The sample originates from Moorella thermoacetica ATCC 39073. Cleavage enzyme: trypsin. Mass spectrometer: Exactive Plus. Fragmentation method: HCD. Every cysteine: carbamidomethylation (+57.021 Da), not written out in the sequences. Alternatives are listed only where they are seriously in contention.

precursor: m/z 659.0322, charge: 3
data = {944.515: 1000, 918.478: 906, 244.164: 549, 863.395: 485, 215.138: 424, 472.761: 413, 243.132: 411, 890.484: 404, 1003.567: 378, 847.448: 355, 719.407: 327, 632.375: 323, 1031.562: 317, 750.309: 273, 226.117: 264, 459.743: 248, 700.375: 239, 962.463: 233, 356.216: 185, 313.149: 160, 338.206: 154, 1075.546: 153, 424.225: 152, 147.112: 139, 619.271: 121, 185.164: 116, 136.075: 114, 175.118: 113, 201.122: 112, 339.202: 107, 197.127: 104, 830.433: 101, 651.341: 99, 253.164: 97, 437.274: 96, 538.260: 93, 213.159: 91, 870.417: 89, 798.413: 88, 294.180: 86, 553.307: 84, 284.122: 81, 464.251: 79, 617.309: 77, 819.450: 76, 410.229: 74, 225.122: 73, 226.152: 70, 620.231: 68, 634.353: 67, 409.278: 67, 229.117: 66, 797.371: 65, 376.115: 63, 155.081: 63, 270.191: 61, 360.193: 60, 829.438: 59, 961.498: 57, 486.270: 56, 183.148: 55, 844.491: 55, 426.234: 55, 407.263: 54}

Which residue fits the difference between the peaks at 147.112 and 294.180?
Gap: 147.068 | Match: phenylalanine (F) | Residue mass: 147.068

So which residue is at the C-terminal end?
Lysine, i.e. K.

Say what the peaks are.
y1 +K (147.112); y2 +F (294.180); y3 +L (407.263); y5 +PQ (632.375); y6 +S (719.407); y8 +PQ (944.515); y8++ (472.761); b2 +LR (270.191); b5 +PGE (553.307); b6 +F (700.375); b7 +F (847.448); b7++ (424.225); b8 +A (918.478); b8++ (459.743); b9 +L (1031.562); y8-NH3++ (464.251); b2-NH3 (253.164); b3-H2O++ (175.118); b7-H2O (829.438); a7 (819.450); a8 (890.484); a9 (1003.567); internal-PG (155.081); internal-PQ (226.117); internal-PGE (284.122); internal-PQS (313.149); internal-LPQ (339.202); internal-LPQS (426.234); internal-PQLF (486.270); internal-PQSPQ (538.260); internal-PQSPQL (651.341)

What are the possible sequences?
- LRPGEFFALPQSPQLFK - 0.99

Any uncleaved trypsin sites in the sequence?
Missed cleavages: none.

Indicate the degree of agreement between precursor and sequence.
With a calculated m/z of 659.0315, the error comes to +1.0 ppm.